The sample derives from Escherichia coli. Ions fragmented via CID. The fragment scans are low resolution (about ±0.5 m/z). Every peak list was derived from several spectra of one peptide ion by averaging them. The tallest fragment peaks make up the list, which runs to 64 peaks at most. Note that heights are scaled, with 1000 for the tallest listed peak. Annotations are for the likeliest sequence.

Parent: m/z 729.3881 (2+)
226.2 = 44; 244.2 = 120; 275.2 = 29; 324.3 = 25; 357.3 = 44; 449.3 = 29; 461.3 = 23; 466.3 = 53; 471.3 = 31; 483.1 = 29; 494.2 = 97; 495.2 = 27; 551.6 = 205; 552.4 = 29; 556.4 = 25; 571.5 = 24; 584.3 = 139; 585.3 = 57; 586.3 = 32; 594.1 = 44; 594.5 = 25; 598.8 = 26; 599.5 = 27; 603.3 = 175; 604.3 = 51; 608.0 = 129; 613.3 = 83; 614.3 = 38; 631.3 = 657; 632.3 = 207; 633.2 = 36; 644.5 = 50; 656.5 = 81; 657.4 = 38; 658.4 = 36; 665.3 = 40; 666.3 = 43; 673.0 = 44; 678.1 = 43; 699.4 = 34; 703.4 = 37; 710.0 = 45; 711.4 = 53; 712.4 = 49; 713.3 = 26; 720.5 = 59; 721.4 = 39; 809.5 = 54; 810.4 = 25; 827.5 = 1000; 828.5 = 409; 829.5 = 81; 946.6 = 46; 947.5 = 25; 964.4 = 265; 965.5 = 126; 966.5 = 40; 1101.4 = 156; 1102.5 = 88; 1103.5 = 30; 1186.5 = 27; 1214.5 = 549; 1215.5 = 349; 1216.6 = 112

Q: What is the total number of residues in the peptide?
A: The peptide has 12 residues.

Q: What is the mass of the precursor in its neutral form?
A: 1456.762 Da, from (m/z − 1.00728) × 2.

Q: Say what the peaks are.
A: 244.2 is y(2) +PK; 827.5 is y(7); 964.4 is y(8) +H; 494.2 is b(4); 631.3 is b(5) +H; 1214.5 is b(10); 608.0 is b(10)++; 656.5 is b(11)++ +P; 809.5 is y(7)-H2O; 613.3 is b(5)-H2O; 466.3 is a(4); 603.3 is a(5); 1186.5 is a(10); 551.6 is y(9)++ or b(9)++; 1101.4 is b(9) or y(9); 720.5 is prec-H2O++; 495.2 is b(4) M+1; 614.3 is b(5)-H2O M+1; 632.3 is b(5) M+1; 828.5 is y(7) M+1; 965.5 is y(8) M+1; 1215.5 is b(10) M+1

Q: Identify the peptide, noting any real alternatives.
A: LGWHHPPFEIPK
Match probability: 0.99
Could also be: nothing close

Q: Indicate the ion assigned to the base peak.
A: The ion observed at m/z 827.5 is y(7). It represents the last 7 residues (PPFEIPK), charge 1+.